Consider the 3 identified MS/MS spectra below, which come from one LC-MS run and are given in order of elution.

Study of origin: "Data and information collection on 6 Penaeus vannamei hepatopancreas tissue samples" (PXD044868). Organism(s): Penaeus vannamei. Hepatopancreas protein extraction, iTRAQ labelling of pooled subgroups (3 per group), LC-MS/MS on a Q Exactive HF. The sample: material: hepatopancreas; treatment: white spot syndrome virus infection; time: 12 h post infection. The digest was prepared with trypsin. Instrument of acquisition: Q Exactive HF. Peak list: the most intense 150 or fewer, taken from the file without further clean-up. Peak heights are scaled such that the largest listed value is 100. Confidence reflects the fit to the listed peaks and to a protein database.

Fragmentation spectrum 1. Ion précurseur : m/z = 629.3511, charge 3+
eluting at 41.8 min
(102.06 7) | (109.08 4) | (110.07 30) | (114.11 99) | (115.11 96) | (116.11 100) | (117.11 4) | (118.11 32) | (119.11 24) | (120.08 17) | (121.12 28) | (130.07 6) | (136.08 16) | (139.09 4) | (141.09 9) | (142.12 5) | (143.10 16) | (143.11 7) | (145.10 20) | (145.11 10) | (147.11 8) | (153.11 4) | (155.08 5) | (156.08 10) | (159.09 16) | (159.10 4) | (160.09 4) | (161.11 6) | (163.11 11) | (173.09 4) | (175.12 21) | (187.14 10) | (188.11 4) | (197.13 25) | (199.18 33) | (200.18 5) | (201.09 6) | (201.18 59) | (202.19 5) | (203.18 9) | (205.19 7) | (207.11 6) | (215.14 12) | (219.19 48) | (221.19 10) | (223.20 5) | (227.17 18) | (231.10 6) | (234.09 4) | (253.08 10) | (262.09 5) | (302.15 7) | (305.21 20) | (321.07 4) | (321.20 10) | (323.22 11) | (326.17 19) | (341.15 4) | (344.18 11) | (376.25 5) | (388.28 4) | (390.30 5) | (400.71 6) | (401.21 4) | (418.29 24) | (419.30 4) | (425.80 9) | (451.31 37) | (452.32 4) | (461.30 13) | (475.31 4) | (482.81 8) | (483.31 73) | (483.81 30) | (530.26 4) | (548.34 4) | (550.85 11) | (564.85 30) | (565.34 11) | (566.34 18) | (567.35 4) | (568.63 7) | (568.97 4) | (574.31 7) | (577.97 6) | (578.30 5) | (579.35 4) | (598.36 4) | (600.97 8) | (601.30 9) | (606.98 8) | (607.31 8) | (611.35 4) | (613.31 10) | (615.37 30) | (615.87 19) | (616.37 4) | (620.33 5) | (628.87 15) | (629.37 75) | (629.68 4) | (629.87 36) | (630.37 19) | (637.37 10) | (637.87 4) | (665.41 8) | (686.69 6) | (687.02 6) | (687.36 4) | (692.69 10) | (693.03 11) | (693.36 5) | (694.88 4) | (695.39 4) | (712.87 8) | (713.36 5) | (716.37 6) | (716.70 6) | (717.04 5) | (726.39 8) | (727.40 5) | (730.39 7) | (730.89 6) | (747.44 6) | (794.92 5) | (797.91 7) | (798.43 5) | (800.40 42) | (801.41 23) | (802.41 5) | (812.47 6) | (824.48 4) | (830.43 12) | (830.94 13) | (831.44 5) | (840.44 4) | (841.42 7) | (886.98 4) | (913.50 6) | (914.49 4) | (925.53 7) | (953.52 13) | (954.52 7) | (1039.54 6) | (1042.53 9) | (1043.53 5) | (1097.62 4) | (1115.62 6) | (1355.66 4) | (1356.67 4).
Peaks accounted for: 175.12 y1 +R, 726.39 y5, 841.42 y6 +D, 694.88 y8²⁺ +DK[+304.2054], 730.39 y9²⁺ +A, 794.92 y10²⁺ +E, 830.43 y11²⁺ +A, 886.98 y12²⁺ +L, 227.17 b2 +LL, 637.37 b9²⁺, 199.18 a2, 102.06 imm(E), 136.08 imm(Y), 114.11 reporter ion, 115.11 reporter ion, 116.11 reporter ion, 117.11 reporter ion, 118.11 reporter ion, 119.11 reporter ion, 121.12 reporter ion, 200.18 a2 13C, 727.40 y5 13C, 730.89 y9²⁺ 13C, 830.94 y11²⁺ 13C, 831.44 y11²⁺ 13C2
Assignment: LLAEADK[+304.2054]DIFQYR
Est. probability: 0.90
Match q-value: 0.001; Order not fixed by the main ion series: D6-K7, F10-Y12

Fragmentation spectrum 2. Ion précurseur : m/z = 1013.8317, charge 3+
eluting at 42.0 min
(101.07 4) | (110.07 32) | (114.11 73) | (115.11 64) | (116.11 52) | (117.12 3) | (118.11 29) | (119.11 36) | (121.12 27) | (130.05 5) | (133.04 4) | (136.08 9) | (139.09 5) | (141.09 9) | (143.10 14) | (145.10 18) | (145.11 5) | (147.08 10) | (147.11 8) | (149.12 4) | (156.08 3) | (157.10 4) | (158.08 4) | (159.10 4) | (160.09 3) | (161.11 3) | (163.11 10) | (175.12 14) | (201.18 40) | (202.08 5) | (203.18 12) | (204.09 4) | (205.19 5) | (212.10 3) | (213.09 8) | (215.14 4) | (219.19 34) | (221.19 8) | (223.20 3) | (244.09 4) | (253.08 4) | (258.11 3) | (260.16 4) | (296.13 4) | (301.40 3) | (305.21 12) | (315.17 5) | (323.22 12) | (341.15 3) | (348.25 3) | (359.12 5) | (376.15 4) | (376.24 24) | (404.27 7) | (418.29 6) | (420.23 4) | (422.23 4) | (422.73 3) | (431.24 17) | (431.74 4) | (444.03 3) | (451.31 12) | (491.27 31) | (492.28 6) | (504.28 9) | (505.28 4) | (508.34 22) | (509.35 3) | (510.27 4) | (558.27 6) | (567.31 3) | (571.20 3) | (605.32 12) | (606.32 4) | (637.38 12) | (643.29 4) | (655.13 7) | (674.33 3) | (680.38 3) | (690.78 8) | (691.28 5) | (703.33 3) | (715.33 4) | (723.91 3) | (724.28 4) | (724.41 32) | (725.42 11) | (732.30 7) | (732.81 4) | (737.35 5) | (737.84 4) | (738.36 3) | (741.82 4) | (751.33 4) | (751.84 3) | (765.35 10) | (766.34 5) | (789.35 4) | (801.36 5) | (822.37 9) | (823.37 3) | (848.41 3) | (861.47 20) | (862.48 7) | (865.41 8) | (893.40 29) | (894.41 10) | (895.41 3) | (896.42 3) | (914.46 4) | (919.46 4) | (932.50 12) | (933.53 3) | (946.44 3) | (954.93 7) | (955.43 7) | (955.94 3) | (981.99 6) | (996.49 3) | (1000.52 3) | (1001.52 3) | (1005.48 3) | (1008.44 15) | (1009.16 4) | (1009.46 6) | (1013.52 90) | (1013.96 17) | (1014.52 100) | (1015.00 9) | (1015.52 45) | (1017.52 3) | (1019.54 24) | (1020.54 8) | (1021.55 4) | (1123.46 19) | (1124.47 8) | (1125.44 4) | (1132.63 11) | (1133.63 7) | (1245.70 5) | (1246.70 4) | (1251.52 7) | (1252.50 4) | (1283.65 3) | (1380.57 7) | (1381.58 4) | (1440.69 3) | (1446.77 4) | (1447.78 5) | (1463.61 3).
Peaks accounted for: 451.31 y1 +K[+304.2054], 508.34 y2 +G, 637.38 y3 +E, 724.41 y4 +S, 861.47 y5 +H, 431.24 y5²⁺, 932.50 y6 +A, 1019.54 y7 +S, 510.27 y7²⁺, 1132.63 y8 +L, 1245.70 y9 +L, 680.38 y10²⁺ +N, 1446.77 y11 +S, 723.91 y11²⁺, 376.24 b1 +[+304.2054]-A, 491.27 b2 +D, 605.32 b3 +N, 765.35 b4 +C[+57.0215], 822.37 b5 +G, 893.40 b6 +A, 422.23 y5-H2O²⁺, 1001.52 y7-H2O, 1463.61 b11-NH3, 348.25 a1, 865.41 a6, 296.13 SAH internal, 315.17 LSN internal, 101.07 imm(Q), 110.07 imm(H), 133.04 imm(C(cam)), 114.11 reporter ion, 115.11 reporter ion, 116.11 reporter ion, 117.12 reporter ion, 118.11 reporter ion, 119.11 reporter ion, 121.12 reporter ion, 422.73 y5-H2O²⁺ 13C, 431.74 y5²⁺ 13C, 492.28 b2 13C, 606.32 b3 13C, 725.42 y4 13C, 766.34 b4 13C, 823.37 b5 13C, 862.48 y5 13C, 894.41 b6 13C, 1020.54 y7 13C, 1021.55 y7 13C2, 1133.63 y8 13C, 1246.70 y9 13C, 1447.78 y11 13C
Assignment: [+304.2054]-ADNC[+57.0215]GANDQETLSNLLSAHSEGK[+304.2054]
Est. probability: 0.98
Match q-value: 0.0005; Source protein: T-complex protein 1 subunit theta (C7M84_009137, A0A3R7QPD2); Species: Penaeus vannamei; Peptide ends: one end was not made by the enzyme; Order not fixed by the main ion series: N7-L12

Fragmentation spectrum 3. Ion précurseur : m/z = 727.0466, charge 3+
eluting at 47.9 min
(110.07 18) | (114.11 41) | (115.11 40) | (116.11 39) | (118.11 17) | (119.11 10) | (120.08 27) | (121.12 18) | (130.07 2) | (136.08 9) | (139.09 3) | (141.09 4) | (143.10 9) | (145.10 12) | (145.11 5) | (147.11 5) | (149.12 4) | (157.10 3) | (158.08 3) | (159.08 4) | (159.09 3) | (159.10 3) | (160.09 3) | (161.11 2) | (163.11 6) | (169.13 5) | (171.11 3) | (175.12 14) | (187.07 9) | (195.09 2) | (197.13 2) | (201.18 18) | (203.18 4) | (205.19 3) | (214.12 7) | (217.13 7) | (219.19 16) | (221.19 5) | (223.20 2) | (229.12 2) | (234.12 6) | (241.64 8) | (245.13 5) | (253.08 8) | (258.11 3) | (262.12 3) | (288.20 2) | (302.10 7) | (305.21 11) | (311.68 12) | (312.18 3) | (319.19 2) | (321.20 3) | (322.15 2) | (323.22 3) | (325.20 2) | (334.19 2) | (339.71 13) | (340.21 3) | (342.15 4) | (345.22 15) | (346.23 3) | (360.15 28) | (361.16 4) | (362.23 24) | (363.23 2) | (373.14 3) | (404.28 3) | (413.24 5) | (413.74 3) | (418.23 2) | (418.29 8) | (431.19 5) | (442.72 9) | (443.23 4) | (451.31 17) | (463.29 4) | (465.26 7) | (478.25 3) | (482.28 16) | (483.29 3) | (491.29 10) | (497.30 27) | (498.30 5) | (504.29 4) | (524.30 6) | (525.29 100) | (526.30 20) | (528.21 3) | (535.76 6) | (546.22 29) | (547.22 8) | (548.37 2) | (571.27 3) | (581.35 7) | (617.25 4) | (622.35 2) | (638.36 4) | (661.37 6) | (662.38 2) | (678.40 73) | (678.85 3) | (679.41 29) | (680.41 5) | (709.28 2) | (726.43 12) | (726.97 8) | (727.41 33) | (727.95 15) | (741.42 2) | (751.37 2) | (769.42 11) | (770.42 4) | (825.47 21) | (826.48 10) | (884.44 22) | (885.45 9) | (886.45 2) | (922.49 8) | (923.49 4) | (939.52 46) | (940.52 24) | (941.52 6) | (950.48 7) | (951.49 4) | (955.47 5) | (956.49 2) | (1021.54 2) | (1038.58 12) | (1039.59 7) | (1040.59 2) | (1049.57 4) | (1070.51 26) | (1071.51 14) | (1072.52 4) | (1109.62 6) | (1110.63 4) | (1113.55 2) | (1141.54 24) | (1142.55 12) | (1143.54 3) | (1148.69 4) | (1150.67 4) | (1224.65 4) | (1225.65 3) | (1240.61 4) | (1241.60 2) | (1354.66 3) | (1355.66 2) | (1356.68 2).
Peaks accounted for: 175.12 y1 +R, 288.20 y2 +L, 345.22 y3 +G, 482.28 y4 +H, 241.64 y4²⁺, 581.35 y5 +V, 678.40 y6 +P, 339.71 y6²⁺, 825.47 y7 +F, 413.24 y7²⁺, 939.52 y8 +N, 1038.58 y9 +V, 1109.62 y10 +A, 1224.65 y11 +D, 362.23 b1 +[+304.2054]-G, 525.29 b2 +Y, 622.35 b3 +P, 769.42 b4 +F, 884.44 b5 +D, 955.47 b6 +A, 1070.51 b7 +D, 1141.54 b8 +A, 1240.61 b9 +V, 1354.66 b10 +N, 465.26 y4-NH3, 661.37 y6-NH3, 922.49 y8-NH3, 497.30 a2, 741.42 a4, 1113.55 a8, 159.08 DA-CO internal, 169.13 PV-CO internal, 171.11 AV internal, 187.07 DA internal, 195.09 HG internal, 197.13 PV internal, 214.12 VN internal, 217.13 PF-CO internal, 234.12 NF-CO internal, 245.13 PF internal, 258.11 ADA internal, 262.12 NF internal, 302.10 DAD internal, 334.19 PVH internal, 360.15 PFD internal, 373.14 DADA internal, 431.19 PFDA internal, 504.29 PVHGL internal, 546.22 PFDAD internal, 617.25 PFDADA internal, 110.07 imm(H), 136.08 imm(Y), 114.11 reporter ion, 115.11 reporter ion, 116.11 reporter ion, 118.11 reporter ion, 119.11 reporter ion, 121.12 reporter ion, 340.21 y6²⁺ 13C, 346.23 y3 13C, 361.16 PFD internal 13C, 363.23 b1 13C, 413.74 y7²⁺ 13C, 483.29 y4 13C, 498.30 a2 13C, 526.30 b2 13C, 547.22 PFDAD internal 13C, 662.38 y6-NH3 13C, 679.41 y6 13C, 680.41 y6 13C2, 770.42 b4 13C, 826.48 y7 13C, 885.45 b5 13C, 886.45 b5 13C2, 923.49 y8-NH3 13C, 940.52 y8 13C, 941.52 y8 13C2, 1039.59 y9 13C, 1040.59 y9 13C2, 1071.51 b7 13C, 1072.52 b7 13C2, 1110.63 y10 13C, 1142.55 b8 13C, 1143.54 b8 13C2, 1225.65 y11 13C, 1355.66 b10 13C
Assignment: [+304.2054]-GYPFDADAVNFPVHGLR
Est. probability: 0.99
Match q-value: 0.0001; Peptide ends: one end was not made by the enzyme; Order not fixed by the main ion series: none